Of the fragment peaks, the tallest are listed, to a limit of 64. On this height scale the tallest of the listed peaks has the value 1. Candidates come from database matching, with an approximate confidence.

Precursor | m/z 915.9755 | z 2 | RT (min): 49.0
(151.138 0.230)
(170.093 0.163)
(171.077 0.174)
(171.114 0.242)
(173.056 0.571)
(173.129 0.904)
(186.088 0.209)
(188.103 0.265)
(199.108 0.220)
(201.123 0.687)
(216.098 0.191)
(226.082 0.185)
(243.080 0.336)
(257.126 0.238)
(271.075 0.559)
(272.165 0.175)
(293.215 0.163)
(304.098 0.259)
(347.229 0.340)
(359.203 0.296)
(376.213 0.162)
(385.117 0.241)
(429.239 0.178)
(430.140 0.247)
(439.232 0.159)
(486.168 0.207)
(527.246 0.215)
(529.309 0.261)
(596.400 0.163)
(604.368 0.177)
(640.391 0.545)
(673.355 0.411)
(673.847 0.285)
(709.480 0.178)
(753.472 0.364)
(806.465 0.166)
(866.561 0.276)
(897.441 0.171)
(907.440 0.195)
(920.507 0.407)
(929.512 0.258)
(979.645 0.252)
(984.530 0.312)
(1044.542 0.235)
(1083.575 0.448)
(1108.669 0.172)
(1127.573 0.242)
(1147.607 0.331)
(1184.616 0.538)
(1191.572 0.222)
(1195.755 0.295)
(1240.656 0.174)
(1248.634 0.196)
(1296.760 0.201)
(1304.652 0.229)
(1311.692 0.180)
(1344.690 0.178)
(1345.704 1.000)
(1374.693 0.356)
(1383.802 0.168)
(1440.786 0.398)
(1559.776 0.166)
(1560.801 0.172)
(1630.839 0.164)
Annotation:
a2 173.129
b2 201.123
y11 1184.616
y10 1083.575
y9 920.507
y12 1374.693
y3 347.229
int. AGGA 257.126
int. AGG 186.088
parent-NH3(2+) 907.440
y6 604.368
b3 272.165
y15 1559.776
y8 806.465
b6-H2O 439.232
Candidate sequences:
* TVAGGAW(+3.99)TYNTTSAVTVK, 0.90
Modified residues: oxidation to kynurenine on W7
Chemical formula: C80H127N21O28
Theoretical neutral mass: 1829.9159 Da
Explained intensity: 28%
Source protein: Large ribosomal subunit protein eL43 (RPL37A, P61513)
Location: 63-80
Protein's organism: Homo sapiens
Neutral mass: 1829.936 Da

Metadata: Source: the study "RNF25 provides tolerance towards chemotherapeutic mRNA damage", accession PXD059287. Taxon: Homo sapiens. Conditions of this sample: strain: HAP1; material: cells; dose: 5 µM; time: 4 hours; extract: diGly (ubiquitin remnant) peptide enrichment. Enzyme used for proteolysis: trypsin. The instrument in this experiment was Q Exactive Plus; ions were fragmented by HCD.